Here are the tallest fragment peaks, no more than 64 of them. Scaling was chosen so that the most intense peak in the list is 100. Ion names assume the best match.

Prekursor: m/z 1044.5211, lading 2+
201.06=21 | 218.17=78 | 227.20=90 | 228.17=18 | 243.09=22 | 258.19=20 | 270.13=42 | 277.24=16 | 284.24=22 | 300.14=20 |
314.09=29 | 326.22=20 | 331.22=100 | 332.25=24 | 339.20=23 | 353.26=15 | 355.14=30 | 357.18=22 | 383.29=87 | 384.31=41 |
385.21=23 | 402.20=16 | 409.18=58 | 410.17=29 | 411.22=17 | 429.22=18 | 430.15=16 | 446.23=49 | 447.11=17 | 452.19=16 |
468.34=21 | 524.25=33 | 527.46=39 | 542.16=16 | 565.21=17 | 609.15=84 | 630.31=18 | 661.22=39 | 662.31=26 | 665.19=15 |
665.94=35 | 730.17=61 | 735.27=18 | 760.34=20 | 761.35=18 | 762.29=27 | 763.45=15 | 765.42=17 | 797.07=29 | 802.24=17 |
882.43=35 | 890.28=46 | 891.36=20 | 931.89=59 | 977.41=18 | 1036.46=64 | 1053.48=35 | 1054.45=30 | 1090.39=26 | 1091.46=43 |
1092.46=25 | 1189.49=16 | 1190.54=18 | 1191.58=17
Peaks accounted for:
- y2+, 218.17
- y3+, 331.22
- y4+, 446.23
- y6+, 630.31
- b6+, 762.29
- b7+, 890.28
- b8+, 1053.48
- b8++, 527.46
- b12++, 765.42
- y4-NH3+, 429.22
- y4+ iso1, 447.11
- b6+ iso1, 763.45
- b7+ iso1, 891.36
Peptide: RFEEAEQYYLEAIDIAK
Assignment confidence: near certain
Also possible: none
Chemical formula: C95H142N22O31
Calculated monoisotopic mass: 2087.0211 Da
Matched intensity: 24%
Backbone bonds with an ion: 8 of 16
Source protein: Regulatory protein RapK (rapK, O34930)
Position in protein: 190-206
Taxon: Bacillus subtilis
Measured neutral mass: 2087.028 Da
Order not fixed by the main ion series: R1-E6, Y9-E11, A16-K17

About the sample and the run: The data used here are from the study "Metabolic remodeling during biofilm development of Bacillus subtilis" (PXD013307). The sample was obtained from Bacillus subtilis subsp. subtilis NCIB 3610 = ATCC 6051 = DSM 10. Sample details: strain: NCIB 3610; material: pellicle biofilm cells; time: 32 h. Digest: trypsin. Fragmentation type: HCD. Fragment masses are of low resolution, good to about 0.5 m/z.